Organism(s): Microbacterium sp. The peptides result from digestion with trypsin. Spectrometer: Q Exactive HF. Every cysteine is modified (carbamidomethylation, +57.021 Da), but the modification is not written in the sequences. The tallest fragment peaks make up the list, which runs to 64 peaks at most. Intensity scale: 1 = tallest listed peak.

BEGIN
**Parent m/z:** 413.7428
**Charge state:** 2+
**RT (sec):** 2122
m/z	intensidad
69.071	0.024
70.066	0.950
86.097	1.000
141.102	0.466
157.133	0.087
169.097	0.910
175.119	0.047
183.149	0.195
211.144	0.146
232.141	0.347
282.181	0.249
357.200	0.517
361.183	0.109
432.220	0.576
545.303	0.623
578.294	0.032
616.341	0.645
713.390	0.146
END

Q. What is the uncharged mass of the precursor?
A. 825.471 Da, the result of (m/z minus 1.00728) times 2.

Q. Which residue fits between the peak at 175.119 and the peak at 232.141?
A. The peaks are 57.022 apart, matching glycine (G) with residue mass 57.021.

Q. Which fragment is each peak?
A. 175.119 = y1 +R; 232.141 = y2 +G; 361.183 = y3 +E; 432.220 = y4 +A; 545.303 = y5 +I; 616.341 = y6 +A; 713.390 = y7 +P; 357.200 = y7^2; 211.144 = b2 +IP; 282.181 = b3 +A; 183.149 = a2; 141.102 = int. PA-CO; 169.097 = int. PA; 70.066 = immonium P; 86.097 = immonium L/I

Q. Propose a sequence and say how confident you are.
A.
* IPAIAEGR (confidence 0.99)